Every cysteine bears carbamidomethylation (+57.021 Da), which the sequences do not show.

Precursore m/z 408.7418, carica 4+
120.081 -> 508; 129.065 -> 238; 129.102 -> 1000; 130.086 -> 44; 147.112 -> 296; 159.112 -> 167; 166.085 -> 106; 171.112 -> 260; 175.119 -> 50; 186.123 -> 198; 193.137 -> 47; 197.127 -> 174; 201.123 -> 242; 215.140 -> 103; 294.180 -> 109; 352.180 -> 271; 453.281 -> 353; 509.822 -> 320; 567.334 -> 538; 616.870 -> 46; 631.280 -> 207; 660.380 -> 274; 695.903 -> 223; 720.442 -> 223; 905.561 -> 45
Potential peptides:
1. LGAASVDLGKLANKFK, near certain
Modified residues: none; Formula: C74H126N20O21; Share of listed intensity explained: 77%; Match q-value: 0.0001; Protein: Glyceraldehyde-3-phosphate dehydrogenase (gapB, Q88KZ0); Taxon: Pseudomonas putida
Fragment matches:
  120.081 imm F
  129.065 GA internal
  129.102 y(1)-H2O+
  130.086 y(1)-NH3+
  147.112 y(1)+
  171.112 b(2)+
  186.123 GK internal
  294.180 y(2)+
  453.281 y(8)++
  509.822 y(9)++
  567.334 y(10)++
  616.870 y(11)++
  660.380 y(12)++
  695.903 y(13)++
  720.442 y(6)+
  905.561 y(8)+

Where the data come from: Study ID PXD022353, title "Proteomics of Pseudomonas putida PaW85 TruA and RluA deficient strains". Organism of origin: Pseudomonas putida KT2440. Digested with trypsin. Which instrument? LTQ Orbitrap XL.